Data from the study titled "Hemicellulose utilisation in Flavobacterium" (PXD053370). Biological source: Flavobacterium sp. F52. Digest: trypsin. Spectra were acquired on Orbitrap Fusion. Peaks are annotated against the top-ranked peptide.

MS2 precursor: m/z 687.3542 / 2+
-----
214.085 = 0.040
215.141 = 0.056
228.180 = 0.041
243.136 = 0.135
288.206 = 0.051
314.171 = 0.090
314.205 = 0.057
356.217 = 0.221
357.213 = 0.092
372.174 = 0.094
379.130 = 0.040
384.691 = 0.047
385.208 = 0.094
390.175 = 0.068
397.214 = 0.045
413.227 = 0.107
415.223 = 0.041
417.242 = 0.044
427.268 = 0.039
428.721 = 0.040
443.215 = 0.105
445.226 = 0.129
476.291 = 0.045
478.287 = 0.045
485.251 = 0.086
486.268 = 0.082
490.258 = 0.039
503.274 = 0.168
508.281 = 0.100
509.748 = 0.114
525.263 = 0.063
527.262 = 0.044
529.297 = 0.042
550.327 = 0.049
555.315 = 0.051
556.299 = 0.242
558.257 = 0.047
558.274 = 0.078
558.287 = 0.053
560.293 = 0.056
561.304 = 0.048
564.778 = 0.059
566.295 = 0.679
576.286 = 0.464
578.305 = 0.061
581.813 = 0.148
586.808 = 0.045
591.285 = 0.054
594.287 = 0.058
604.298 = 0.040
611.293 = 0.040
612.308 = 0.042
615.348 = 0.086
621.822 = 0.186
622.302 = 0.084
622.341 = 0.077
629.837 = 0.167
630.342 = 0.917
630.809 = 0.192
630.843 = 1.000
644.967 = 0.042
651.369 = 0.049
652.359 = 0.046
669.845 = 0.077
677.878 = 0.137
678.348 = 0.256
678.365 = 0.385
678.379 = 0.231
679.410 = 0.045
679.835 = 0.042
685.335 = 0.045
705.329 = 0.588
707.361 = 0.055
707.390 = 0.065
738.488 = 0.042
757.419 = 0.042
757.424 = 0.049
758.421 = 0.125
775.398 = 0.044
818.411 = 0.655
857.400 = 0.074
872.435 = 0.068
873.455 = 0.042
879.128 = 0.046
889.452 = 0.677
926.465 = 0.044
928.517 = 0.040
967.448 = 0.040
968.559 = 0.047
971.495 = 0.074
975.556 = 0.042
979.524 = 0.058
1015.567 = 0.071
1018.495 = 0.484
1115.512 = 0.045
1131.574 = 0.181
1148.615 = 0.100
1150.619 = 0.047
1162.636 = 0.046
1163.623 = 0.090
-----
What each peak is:
* 413.23 = y3 +HTR
* 576.29 = y4 +Y
* 705.33 = y5 +E
* 818.41 = y6 +L
* 889.45 = y7 +A
* 445.23 = y7 2+
* 1018.50 = y8 +E
* 509.75 = y8 2+
* 1131.57 = y9 +L
* 566.30 = y9 2+
* 630.81 = y10 2+ +E
* 243.14 = b2 +LE
* 356.22 = b3 +L
* 485.25 = b4 +E
* 556.30 = b5 +A
* 558.27 = y4-H2O
* 872.44 = y7-NH3
* 622.30 = y10-NH3 2+
* 651.37 = b6-H2O
* 591.29 = b10-H2O 2+
* 215.14 = a2
* 678.35 = parent-H2O 2+
* 314.17 = internal LEA
* 372.17 = internal ELE
* 443.22 = internal ELEA
Peptide call: LELEALEYHTR - 0.50; alternatively IELEALEYHTR - 0.50